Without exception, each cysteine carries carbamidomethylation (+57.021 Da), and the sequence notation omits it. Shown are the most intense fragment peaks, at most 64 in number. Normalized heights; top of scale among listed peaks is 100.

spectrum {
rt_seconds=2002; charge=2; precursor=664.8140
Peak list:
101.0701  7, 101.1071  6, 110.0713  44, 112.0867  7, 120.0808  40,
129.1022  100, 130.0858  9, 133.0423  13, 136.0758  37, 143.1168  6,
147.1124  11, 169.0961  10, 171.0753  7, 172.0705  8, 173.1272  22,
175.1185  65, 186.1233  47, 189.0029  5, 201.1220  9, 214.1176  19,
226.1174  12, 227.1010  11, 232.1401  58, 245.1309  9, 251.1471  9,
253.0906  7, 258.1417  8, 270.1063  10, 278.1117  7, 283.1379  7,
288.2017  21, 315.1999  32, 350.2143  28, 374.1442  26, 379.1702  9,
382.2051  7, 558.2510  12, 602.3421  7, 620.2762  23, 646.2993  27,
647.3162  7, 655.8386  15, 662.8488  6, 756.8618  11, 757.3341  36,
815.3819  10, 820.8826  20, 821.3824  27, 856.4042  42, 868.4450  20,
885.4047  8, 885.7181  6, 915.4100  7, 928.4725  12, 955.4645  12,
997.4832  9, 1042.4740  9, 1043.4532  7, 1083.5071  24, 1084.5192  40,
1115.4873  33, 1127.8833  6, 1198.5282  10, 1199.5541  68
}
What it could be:
1) NVCVVHCLDGR	confident, 99%
Modifications: only the fixed ones
Elemental formula: C53H89N19O17S2
Calculated monoisotopic mass: 1327.6125 Da
Precursor error: +0.7 ppm
Share of listed intensity explained: 36%
Protein match: Auxilin (DNAJC6, O75061)
Position in protein: 158-168
Protein's organism: Homo sapiens
Order taken from the database: N1-V2, C7-D9
Ions assigned:
175.1185	y1
232.1401	y2
186.1233	a2
110.0713	H immonium
856.4042	y7
757.3341	y6
1115.4873	y9
374.1442	b3
620.2762	y5
214.1176	b2
133.0423	C(cam) immonium
558.2510	y9^2
955.4645	y8
379.1702	y6^2
112.0867	R-NH3 immonium

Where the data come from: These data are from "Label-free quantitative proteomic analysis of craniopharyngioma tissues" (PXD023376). The sample originates from Homo sapiens. The sample: material: tumor tissue; clinical group: adamantinomatous craniopharyngioma. The sample was digested using trypsin. Spectra were recorded on Q Exactive Plus using HCD fragmentation.